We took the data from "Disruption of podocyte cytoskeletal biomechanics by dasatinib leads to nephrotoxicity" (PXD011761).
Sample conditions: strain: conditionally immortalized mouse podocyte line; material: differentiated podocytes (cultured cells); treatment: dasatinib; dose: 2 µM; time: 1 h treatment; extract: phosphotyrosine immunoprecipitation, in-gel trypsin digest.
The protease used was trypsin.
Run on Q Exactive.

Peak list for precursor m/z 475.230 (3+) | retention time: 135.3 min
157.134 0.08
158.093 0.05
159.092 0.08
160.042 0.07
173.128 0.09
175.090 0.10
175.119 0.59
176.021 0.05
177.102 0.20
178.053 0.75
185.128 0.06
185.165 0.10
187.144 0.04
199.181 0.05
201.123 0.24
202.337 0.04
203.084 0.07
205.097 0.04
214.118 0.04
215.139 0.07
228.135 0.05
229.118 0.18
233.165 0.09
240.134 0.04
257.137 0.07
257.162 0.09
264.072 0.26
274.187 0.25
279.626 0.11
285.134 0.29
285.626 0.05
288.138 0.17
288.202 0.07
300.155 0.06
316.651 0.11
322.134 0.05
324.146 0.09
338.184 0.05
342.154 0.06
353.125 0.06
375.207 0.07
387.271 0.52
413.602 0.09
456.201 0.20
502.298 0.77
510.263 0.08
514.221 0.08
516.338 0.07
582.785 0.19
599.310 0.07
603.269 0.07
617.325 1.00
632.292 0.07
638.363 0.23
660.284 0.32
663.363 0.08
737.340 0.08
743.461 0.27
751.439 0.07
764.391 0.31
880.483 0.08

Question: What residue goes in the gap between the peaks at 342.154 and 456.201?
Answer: Spacing 114.047 -> asparagine (N), residue mass 114.043.

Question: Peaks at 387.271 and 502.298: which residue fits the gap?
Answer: Observed 115.027, residue mass 115.027, matched to aspartate (D).

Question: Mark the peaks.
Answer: 175.119 is y1 +R, 274.187 is y2 +V, 387.271 is y3 +L, 502.298 is y4 +D, 617.325 is y5 +D, 764.391 is y6 +F, 285.134 is b2 +FH, 342.154 is b3 +G, 456.201 is b4 +N, 603.269 is b5 +F, 660.284 is b6 +G, 158.093 is y1-NH3, 257.162 is y2-NH3, 599.310 is y5-H2O, 324.146 is b3-H2O, 322.134 is b6-NH3++, 257.137 is a2, 632.292 is a6, 177.102 is int FG-CO, 201.123 is int DL-CO, 205.097 is int FG, 229.118 is int DL

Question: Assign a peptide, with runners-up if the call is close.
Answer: FHGNFGFDDLVR (99%)

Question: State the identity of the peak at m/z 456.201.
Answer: m/z: 456.201 | Ion: b4 | Description: the first 4 residues (FHGN), charge 1+